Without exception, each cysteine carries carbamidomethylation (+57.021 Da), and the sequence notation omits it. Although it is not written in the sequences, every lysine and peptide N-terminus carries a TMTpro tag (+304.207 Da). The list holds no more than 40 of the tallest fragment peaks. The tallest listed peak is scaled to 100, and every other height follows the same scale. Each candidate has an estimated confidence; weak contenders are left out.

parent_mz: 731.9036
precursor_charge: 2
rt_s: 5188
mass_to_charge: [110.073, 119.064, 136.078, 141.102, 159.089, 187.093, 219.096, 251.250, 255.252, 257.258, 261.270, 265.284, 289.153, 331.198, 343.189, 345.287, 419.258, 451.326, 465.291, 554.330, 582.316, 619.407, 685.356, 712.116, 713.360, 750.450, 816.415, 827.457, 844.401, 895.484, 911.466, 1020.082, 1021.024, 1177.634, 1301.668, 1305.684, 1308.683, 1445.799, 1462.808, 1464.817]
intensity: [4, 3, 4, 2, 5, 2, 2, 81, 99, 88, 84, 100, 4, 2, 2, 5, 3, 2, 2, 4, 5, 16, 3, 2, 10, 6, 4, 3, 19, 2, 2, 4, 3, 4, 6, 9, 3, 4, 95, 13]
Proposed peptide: NYMMPAK, probable, 90%
Modifications: only the fixed ones
Calculated mass: 1461.7969 Da
Explained intensity: 23%
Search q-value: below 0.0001
Precursor neutral mass: 1461.793 Da
Residues the ladder does not order: P5-A6
Ion assignments: [(136.078, "imm Y"), (419.258, "b1"), (451.326, "y1"), (554.330, "a2"), (582.316, "b2"), (619.407, "y3"), (685.356, "a3"), (713.360, "b3"), (750.450, "y4"), (844.401, "b4"), (1462.808, "precursor")]

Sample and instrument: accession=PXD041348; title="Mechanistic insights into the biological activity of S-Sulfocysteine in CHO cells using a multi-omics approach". Sample origin: Cricetulus griseus. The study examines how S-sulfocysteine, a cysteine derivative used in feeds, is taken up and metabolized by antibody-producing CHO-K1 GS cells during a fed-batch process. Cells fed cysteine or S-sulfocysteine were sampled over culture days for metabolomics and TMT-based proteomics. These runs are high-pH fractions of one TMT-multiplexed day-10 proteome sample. Experimental condition: run type: fraction series; strain: CHO-K1 GS; material: cells; extract: tryptic peptides, high pH reversed-phase fraction; fraction: fraction 4. Protein digestion was performed with trypsin. The data come from timsTOF Pro.